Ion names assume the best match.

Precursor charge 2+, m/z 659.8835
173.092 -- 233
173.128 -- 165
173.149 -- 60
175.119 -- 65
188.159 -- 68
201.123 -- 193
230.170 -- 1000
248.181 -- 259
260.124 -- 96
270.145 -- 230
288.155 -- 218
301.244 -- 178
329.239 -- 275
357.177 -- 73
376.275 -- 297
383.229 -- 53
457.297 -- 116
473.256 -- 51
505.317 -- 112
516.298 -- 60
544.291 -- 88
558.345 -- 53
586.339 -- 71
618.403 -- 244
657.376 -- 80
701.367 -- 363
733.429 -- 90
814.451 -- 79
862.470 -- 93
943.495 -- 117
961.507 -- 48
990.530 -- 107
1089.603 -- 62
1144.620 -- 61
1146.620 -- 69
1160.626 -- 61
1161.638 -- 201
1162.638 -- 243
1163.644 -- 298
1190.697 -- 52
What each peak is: 376.275 is y1 +K[TMT6plex]; 505.317 is y2 +E; 618.403 is y3 +I; 733.429 is y4 +D; 862.470 is y5 +E; 990.530 is y7 +GA; 329.239 is b1 +[TMT6plex]-V; 457.297 is b3 +GA; 586.339 is b4 +E; 701.367 is b5 +D; 814.451 is b6 +I; 943.495 is b7 +E; 301.244 is a1; 558.345 is a4; 230.170 is intact tag
Ranked matches: {"[TMT6plex]-VGAEDIEK[TMT6plex]": "99%"}
Modifications: a TMT 6/10/11-plex tag on the N-terminus and a TMT 6/10/11-plex tag on K8
Molecular formula: C52[13C]8H101N11[15N]2O19
Calculated mass: 1317.7546 Da
Bond coverage: 6 of 7
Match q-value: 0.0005
From protein: Tumor necrosis factor receptor superfamily member 11B (TNFRSF11B, O00300)
Location: 307-314
Protein's organism: Homo sapiens
Precursor neutral mass: 1317.752 Da
Order not fixed by the main ion series: G2-A3

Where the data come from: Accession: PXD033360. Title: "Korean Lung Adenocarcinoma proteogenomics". The sample material stems from Homo sapiens. The sample: material: lung tissue; clinical group: never-smoker lung adenocarcinoma without EGFR or ALK alteration; extract: tryptic peptides, high-pH reversed-phase fraction, global proteome; fraction: 21. Digestion: trypsin. Mass spectrometer Q Exactive, fragmentation HCD.